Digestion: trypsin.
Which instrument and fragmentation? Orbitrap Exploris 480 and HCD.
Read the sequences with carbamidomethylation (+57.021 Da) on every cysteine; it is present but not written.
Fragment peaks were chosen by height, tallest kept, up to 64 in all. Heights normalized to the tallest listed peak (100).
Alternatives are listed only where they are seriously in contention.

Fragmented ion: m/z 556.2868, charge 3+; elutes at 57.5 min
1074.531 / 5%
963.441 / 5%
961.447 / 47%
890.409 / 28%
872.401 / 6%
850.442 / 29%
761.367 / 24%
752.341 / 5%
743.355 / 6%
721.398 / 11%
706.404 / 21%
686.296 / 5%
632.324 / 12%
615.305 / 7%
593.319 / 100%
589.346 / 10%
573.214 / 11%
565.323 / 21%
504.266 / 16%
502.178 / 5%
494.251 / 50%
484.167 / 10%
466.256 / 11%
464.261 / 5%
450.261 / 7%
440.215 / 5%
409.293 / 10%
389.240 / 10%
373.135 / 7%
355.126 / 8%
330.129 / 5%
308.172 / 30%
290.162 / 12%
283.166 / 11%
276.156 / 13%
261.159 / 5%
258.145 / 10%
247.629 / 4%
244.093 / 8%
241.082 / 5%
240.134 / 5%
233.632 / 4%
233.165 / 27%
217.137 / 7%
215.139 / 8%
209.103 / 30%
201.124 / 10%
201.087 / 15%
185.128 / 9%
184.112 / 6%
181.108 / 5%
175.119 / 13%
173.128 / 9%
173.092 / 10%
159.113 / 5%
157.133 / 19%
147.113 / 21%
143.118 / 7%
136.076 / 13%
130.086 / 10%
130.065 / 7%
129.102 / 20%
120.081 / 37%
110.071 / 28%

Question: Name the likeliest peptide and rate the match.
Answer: HAVWVIAEEQDIEK
Probability correct: 0.99

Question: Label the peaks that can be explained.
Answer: 147.113 is y1, 276.156 is y2, 389.240 is y3, 504.266 is y4, 632.324 is y5, 761.367 is y6, 890.409 is y7, 961.447 is y8, 1074.531 is y9, 209.103 is b2, 308.172 is b3, 494.251 is b4, 247.629 is b4++, 593.319 is b5, 706.404 is b6, 129.102 is y1-H2O, 130.086 is y1-NH3, 258.145 is y2-H2O, 743.355 is y6-H2O, 872.401 is y7-H2O, 290.162 is b3-H2O, 181.108 is a2, 466.256 is a4, 565.323 is a5, 157.133 is int. IA-CO, 173.092 is int. AE-CO, 185.128 is int. IA, 201.087 is int. AE, 244.093 is int. QD, 330.129 is int. AEE, 355.126 is int. EQD-H2O, 373.135 is int. EQD, 502.178 is int. EEQD, 110.071 is imm H